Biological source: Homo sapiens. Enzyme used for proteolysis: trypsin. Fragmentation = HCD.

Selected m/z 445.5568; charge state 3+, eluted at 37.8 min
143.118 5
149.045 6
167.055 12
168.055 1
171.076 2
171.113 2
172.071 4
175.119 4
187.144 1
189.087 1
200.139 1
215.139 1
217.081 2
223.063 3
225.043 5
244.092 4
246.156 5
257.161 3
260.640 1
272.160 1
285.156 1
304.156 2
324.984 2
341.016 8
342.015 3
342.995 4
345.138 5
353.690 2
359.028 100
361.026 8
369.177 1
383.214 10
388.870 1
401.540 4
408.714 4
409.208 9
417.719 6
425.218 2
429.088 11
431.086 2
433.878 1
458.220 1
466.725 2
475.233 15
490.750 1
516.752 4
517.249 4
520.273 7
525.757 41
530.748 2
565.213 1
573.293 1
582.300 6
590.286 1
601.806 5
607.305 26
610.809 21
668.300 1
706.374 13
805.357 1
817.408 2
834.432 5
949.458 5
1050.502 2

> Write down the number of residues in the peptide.
12 residues.

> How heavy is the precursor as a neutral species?
A neutral mass of 1333.649 Da follows from (m/z − 1.00728) × 3.

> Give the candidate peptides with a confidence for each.
(carb)-AGLTDQVSHHAR
Certainty: near certain, 99%

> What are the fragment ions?
525.757 = y9++, 607.305 = y5, 610.809 = y11++, 475.233 = y8++, 706.374 = y6, 383.214 = y3, 409.208 = y7-NH3++, 520.273 = y4, 582.300 = y10++, 417.719 = y7++, 601.806 = y11-H2O++, 246.156 = y2, 834.432 = y7, 949.458 = y8, 345.138 = internal TDQ, 143.118 = internal GL-CO, 517.249 = y9-NH3++, 175.119 = y1, 408.714 = y7-H2O++, 172.071 = b2, 516.752 = y9-H2O++, 244.092 = internal DQ, 257.161 = a3, 217.081 = internal TD, 1050.502 = y9, 353.690 = y6++, 817.408 = y7-NH3, 171.113 = internal GL, 304.156 = y5++, 215.139 = internal LT, 573.293 = y10-H2O++, 285.156 = b3, 260.640 = y4++, 187.144 = internal LT-CO, 272.160 = internal GLT, 189.087 = internal TD-CO

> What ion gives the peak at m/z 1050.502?
m/z 1050.502 is identified as y9, representing the last 9 residues (TDQVSHHAR), charge 1+.

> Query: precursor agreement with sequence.
The calculated m/z equals 445.5568; accordingly, the error equals -0.1 ppm.